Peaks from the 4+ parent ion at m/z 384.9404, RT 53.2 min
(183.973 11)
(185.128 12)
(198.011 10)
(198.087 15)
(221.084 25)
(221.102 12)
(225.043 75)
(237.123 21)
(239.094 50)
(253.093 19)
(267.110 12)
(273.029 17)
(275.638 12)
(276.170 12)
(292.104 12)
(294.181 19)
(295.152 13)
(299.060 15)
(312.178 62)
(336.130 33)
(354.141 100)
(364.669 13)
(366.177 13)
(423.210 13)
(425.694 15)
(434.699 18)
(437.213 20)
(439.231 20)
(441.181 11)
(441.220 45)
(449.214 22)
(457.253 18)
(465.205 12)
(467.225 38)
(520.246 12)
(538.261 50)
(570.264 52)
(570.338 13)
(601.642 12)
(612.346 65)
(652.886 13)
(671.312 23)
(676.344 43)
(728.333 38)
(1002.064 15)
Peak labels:
312.178	y2
441.220	y3
570.264	y4
671.312	y5
728.333	y6
364.669	y6++
354.141	b3
467.225	b4
538.261	b5
295.152	y2-NH3
423.210	y3-H2O
434.699	y8-H2O++
336.130	b3-H2O
449.214	b4-H2O
520.246	b5-H2O
439.231	a4
185.128	internal-IA
253.093	internal-DH
267.110	internal-EH
366.177	internal-DHI
437.213	internal-DHIA
Ranked matches: {"TDHIAIGTGTEEHR": "99%"}
Formula: C63H101N21O24
Precursor mass error: -0.2 ppm
Share of listed intensity explained: 55%
Cleavages seen: 8 of 13
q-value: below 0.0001
From protein: Geranylgeranyl diphosphate reductase (bchP, Q8KAB0)
Residues: 207-220
Measured neutral mass: 1535.732 Da
Stretches of unproven order: T1-H3, I6-T8, H13-R14

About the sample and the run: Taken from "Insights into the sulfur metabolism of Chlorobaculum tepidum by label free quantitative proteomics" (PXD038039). Species: Chlorobaculum tepidum TLS. Sample conditions: material: whole cell lysate; time: 40 hours post incubation. The proteins had been digested by trypsin. Fragmentation was carried out by HCD.